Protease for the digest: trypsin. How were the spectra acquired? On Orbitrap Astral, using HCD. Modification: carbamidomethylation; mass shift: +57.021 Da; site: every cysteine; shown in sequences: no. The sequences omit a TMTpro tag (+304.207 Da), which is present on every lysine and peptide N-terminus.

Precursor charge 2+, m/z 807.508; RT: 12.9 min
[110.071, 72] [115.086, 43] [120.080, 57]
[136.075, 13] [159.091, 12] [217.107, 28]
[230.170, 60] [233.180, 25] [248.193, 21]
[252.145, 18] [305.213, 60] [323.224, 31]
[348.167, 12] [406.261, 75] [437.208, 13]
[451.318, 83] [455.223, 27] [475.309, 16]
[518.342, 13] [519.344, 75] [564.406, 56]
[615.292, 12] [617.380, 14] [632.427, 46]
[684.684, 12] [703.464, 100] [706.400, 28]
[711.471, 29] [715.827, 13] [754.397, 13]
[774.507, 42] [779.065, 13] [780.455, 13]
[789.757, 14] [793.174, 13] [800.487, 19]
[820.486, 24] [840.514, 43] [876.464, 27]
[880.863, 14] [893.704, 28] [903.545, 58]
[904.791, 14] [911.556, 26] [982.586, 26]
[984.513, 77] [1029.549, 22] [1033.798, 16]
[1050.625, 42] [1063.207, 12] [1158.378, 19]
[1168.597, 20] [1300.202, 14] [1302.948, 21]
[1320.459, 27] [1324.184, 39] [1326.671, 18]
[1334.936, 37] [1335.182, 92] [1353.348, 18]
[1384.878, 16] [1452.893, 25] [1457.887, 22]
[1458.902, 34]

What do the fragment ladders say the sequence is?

Precursor m/z 807.508, charge 2+, neutral mass 1613.001 Da.

y series, C-terminal residue first, counted from water plus a proton (19.018):
y1 451.318: +432.300 = K(+304.21)
y2 564.406: +113.088 = L/I
y3 711.471: +147.065 = F
y4 840.514: +129.043 = E
y5 911.556: +71.042 = A
y6 982.586: +71.030 = A
Final y -> MH+: 631.42 = unidentified residues

b series, N-terminal residue first, counted from a proton (1.007):
b1 406.261: +405.254 = T with the terminal +304.21
b2 519.344: +113.083 = L/I
b3 632.427: +113.083 = L/I
b4 703.464: +71.037 = A
b5 774.507: +71.043 = A
b6 903.545: +129.038 = E
b7 1050.625: +147.080 = F
What is left from the last b ion to MH+ less water: 545.37 = possibly K(+304.21) + L/I (order not shown)

The matched peptide reads TLLAAEFLK and has a calculated mass of 1613.005 Da. The masses do not tell L from I, so that choice is not read from the ladders.

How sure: 99%
Fragment annotation: 703.46 (b4), 451.32 (y1), 519.34 (b2), 406.26 (b1), 305.21 (intact tag), 903.55 (b6), 120.08 (F immonium), 564.41 (y2), 632.43 (b3), 840.51 (y4), 774.51 (b5), 1050.63 (b7), 711.47 (y3), 982.59 (y6), 911.56 (y5)